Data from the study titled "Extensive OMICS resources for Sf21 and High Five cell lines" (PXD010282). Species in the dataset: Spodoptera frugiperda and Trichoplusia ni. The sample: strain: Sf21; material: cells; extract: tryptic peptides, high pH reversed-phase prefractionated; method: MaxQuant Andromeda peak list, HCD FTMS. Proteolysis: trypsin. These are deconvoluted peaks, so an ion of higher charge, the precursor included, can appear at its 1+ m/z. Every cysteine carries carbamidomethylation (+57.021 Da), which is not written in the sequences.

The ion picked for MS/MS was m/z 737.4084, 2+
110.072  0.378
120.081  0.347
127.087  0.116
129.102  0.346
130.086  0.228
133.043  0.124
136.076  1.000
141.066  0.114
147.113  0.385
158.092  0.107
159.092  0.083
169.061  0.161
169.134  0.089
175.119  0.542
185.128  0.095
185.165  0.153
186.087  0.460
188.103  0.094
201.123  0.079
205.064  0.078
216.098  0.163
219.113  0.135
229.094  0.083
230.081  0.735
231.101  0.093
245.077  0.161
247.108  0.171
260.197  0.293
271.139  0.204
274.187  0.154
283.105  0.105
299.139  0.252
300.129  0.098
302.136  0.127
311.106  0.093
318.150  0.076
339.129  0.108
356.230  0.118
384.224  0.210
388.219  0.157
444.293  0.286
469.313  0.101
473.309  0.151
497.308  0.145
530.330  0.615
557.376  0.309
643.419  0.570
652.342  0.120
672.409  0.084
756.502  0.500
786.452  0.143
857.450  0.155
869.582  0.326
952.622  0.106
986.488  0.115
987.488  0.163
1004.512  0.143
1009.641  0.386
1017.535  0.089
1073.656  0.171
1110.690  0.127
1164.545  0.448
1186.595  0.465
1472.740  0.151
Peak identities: 129.102 y(1)-H2O; 130.086 y(1)-NH3; 147.113 y(1); 158.092 a(2); 169.061 b(2)-NH3; 186.087 b(2); 260.197 y(2); 271.139 int(GGGV); 283.105 b(3)-NH3; 300.129 b(3); 318.150 int(GM[Oxidation]I); 473.309 y(5); 530.330 y(6); 643.419 y(7); 756.502 y(8); 869.582 y(9); 952.622 y(10)-CH4SO; 1009.641 y(11)-CH4SO; 1110.690 y(12)-CH4SO
Best hit: ANNTGM[Oxidation]IILGGGVIK
Estimated confidence: secure, 99%
Calculated mass: 1472.8021 Da
Error: +0.1 ppm
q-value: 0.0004
Stretches of unproven order: A1-N2, T4-M6, G11-V13